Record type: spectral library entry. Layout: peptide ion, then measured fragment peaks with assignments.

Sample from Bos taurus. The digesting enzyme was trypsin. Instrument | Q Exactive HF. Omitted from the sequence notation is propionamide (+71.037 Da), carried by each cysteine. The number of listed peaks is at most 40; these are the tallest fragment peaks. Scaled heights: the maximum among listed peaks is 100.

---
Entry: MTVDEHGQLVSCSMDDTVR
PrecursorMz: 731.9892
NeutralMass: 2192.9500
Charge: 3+
mz: [1348.683,1251.631,1235.618,1183.506,1179.540,1110.518,1084.436,1068.542,1067.539,1053.571,1031.962,1011.447,997.403,956.512,898.369,823.360,779.370,746.375,736.329,722.378,674.845,667.856,665.839,647.304,605.286,534.772,534.278,532.282,527.288,490.258,395.227,375.234,282.144,234.090,233.095,211.143,205.101,183.149,175.119,160.078]
intensity: [16,71,16,13,12,14,100,21,20,30,13,34,27,18,35,66,13,19,34,16,100,18,13,23,21,15,26,24,59,19,14,20,16,12,14,56,16,50,18,18]
label: [null,null,null,"y10","b11-18","b10","y9",null,null,null,"y18^2","b9","y8",null,"b8","y7",null,null,"y6",null,null,null,null,null,"y5",null,null,null,null,"y4",null,"y3",null,null,"b2",null,"a2",null,"y1",null]
Confidence in the match: confident, 99%

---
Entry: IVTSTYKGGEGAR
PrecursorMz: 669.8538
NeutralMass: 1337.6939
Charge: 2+
mz: [1126.538,837.418,674.359,613.309,564.275,563.781,546.262,513.256,279.203,213.159,212.974,185.165]
intensity: [74,27,45,31,27,100,54,19,18,35,52,86]
label: ["y11","y8","y7","y12^2",null,"y11^2","y6","y10^2",null,"b2",null,"a2"]
Confidence in the match: confident, 99%

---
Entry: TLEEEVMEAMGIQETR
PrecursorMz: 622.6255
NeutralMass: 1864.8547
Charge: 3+
mz: [1130.553,1034.483,1017.573,1016.565,905.461,903.494,834.417,832.365,819.408,790.398,785.437,767.429,703.372,701.338,668.359,659.360,633.329,602.260,546.274,545.606,533.266,516.235,504.294,405.210,340.187,328.128,303.554,276.167,243.134,240.134,227.103,215.139,201.123,199.107,197.129,187.144,175.118,173.128,159.113,129.103]
intensity: [11,14,18,12,18,16,38,12,15,18,17,15,100,12,11,18,20,12,17,11,47,12,11,17,17,19,16,18,25,13,46,32,14,27,13,48,16,12,12,39]
label: [null,"y9",null,null,"y8",null,"y7","b7",null,null,null,null,"y6","b6",null,null,null,"b5",null,null,"y4","y4-17",null,"y3",null,null,null,"y2","int. LE",null,null,"b2",null,null,"b2-18","a2","y1",null,null,null]
Confidence in the match: confident, 99%

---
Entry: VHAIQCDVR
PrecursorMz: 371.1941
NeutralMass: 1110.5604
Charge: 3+
mz: [674.289,563.260,549.314,443.221,438.281,421.256,406.716,393.259,389.213,355.069,350.182,325.196,308.171,294.192,290.080,285.009,274.187,258.090,257.161,252.650,237.134,220.109,212.975,209.103,197.134,175.119,166.061,158.092,156.077,147.057,130.032,129.066,129.055,111.044,110.071,104.017,101.071,88.040,86.097,84.045]
intensity: [9,34,7,4,12,33,5,9,40,19,5,5,73,5,3,12,100,5,5,4,39,7,4,5,37,33,7,6,5,22,14,10,15,5,6,17,29,6,25,63]
label: ["y5-17","y4","b5",null,null,"b4",null,"a4","y3",null,null,null,"b3",null,"int. CD",null,"y2",null,"y2-17",null,"b2",null,null,"int. HA",null,"y1",null,"y1-17",null,null,null,null,null,null,"imm. H",null,"imm. Q","imm. D","imm. L/I","imm. Q-17"]
Confidence in the match: confident, 99%

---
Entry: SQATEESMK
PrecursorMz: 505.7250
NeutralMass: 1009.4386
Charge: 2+
mz: [795.352,777.342,724.320,623.265,588.597,494.228,488.224,454.690,453.707,391.190,365.185,359.156,352.585,333.192,289.187,288.119,287.135,234.085,218.149,217.082,216.097,212.975,212.955,199.072,196.832,181.061,176.125,175.119,159.092,147.112,130.086,129.102,113.040,110.071,105.066,86.097,84.081,82.743,72.081,70.065]
intensity: [75,11,29,11,10,14,22,11,11,15,21,19,10,64,32,45,16,10,37,18,100,14,12,24,9,31,9,18,19,71,13,49,9,13,83,13,35,10,31,11]
label: ["y7","y7-18","y6","y5",null,"y4",null,null,null,null,"y3",null,null,null,null,null,"b3",null,null,null,"b2",null,null,"b2-17",null,null,null,null,null,"y1","y1-17","y1-18",null,null,null,null,"imm. K-17",null,null,null]
Confidence in the match: confident, 99%